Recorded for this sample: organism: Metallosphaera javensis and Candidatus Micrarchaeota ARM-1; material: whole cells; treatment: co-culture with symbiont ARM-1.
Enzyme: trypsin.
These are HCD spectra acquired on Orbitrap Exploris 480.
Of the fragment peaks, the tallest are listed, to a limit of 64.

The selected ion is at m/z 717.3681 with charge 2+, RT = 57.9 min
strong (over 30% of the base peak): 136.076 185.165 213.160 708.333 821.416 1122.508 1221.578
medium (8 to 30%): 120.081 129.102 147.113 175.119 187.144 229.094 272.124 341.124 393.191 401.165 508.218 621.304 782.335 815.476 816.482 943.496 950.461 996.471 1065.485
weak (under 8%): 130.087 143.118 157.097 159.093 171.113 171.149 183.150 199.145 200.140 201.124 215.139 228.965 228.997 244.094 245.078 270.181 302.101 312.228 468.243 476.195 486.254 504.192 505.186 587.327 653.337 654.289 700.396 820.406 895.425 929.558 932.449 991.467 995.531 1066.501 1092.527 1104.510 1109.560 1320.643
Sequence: LVVGDEISLDSMR (prob. 99%)
Molecular formula: C60H104N16O22S
Backbone bonds with an ion: 11 of 12
Residues whose order the peaks leave open: S11-M12
Fragment assignments: 129.102: internal VG-CO, 157.097: internal VG, 171.149: internal VV-CO, 175.119: y1, 185.165: a2, 199.145: internal VV, 201.124: internal IS, 213.160: b2, 245.078: internal DE, 272.124: internal VGD, 312.228: b3, 393.191: y3, 401.165: internal VGDE, 508.218: y4, 621.304: y5, 708.333: y6, 821.416: y7, 932.449: y8-H2O, 950.461: y8, 1065.485: y9, 1122.508: y10, 1221.578: y11, 1320.643: y12